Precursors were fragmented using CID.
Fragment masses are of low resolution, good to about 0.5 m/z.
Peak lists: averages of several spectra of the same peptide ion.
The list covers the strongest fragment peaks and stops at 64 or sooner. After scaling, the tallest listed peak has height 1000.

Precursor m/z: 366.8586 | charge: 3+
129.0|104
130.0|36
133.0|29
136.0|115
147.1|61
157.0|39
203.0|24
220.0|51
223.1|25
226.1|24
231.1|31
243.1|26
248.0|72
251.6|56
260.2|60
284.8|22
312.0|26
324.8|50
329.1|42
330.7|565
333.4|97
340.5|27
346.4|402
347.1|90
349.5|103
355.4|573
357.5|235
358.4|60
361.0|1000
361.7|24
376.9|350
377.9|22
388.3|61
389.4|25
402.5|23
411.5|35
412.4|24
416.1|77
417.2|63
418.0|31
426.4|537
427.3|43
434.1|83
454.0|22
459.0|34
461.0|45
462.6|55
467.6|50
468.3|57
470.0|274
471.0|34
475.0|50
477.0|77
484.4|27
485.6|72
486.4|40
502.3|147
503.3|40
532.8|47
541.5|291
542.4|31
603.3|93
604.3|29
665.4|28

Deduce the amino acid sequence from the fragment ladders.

Converting the precursor at m/z 366.8586 (3+) to neutral mass gives 1097.554 Da.

y series, read from the C-terminus, beginning at water plus a proton (19.018):
y1 147.1: +128.1 = K/Q
y2 260.2: +113.1 = L/I
y3 388.3: +128.1 = K/Q
y4 502.3: +114.0 = N
y5 665.4: +163.1 = Y
The whole peptide (MH+) lies 433.2 above the last y ion, matching an unassigned stretch

We read the b series from the N-terminus, starting from a proton (1.007):
b? 248.0: +247.0 = an unassigned stretch
b? 347.1: +99.1 = V
b? 434.1: +87.0 = S

Reading, N- to C-terminus: <247.0>VSYN(K/Q)L(K/Q) (unresolved stretches are given as masses). Leu and Ile weigh the same, so both are written L.

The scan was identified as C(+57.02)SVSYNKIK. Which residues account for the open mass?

247.0 = C(+57.02)S (calculated 247.063)
Its calculated mass is 1097.554 Da, and the precursor gives 1097.554.

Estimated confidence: almost certain
Peak annotations: y1-H2O+ = 129.0 | a1+ = 133.0 | imm Y = 136.0 | y1+ = 147.1 | a2+ = 220.0 | b2+ = 248.0 | y2+ = 260.2 | b3-H2O+ = 329.1 | y5++ = 333.4 | b3+ = 347.1 | prec-H2O+++ = 361.0 | y6++ = 376.9 | y3+ = 388.3 | y7++ = 426.4 | b4+ = 434.1 | y8++ = 470.0 | y4+ = 502.3 | y4+ isotope = 503.3 | y5+ = 665.4